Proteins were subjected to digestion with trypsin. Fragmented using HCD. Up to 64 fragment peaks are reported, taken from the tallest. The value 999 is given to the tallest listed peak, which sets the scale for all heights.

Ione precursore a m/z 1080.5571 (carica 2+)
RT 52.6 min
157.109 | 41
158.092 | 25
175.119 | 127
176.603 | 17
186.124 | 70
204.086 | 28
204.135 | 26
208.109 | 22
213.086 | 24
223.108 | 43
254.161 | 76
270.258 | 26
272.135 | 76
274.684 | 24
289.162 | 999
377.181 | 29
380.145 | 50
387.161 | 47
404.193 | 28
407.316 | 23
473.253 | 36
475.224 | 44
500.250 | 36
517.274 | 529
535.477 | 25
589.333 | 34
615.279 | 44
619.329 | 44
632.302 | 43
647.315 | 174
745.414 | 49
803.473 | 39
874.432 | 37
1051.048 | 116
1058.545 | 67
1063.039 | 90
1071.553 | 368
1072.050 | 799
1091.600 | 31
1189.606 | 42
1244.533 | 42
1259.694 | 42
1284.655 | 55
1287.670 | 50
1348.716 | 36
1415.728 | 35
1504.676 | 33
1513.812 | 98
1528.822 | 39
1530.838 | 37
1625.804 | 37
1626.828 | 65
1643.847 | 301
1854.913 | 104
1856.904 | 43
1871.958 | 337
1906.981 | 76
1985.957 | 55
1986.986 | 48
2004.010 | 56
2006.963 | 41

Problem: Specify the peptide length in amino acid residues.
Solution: 19 amino acid residues.

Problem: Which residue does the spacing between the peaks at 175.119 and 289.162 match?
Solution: With a residue mass of 114.043, asparagine (N) matches the gap of 114.043.

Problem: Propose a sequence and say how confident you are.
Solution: RPYTEGLGLSNVQIDLDNR
P(correct): 0.99

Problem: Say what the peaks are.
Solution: y1-H2O 157.109, y1-NH3 158.092, y1 175.119, b2 254.161, y2-NH3 272.135, y2 289.162, y3-NH3 387.161, y3 404.193, y4-NH3 500.250, y4 517.274, y5-NH3 615.279, y5 632.302, b5 647.315, b8 874.432, precursor-H2O 2+ 1071.553, precursor-NH3 2+ 1072.050, b12 1287.670, b13 1415.728, y14 1513.812, b14 1528.822, b15-NH3 1626.828, b15 1643.847, b17-NH3 1854.913, b17 1871.958, y17 1906.981, y18-NH3 1986.986, y18 2004.010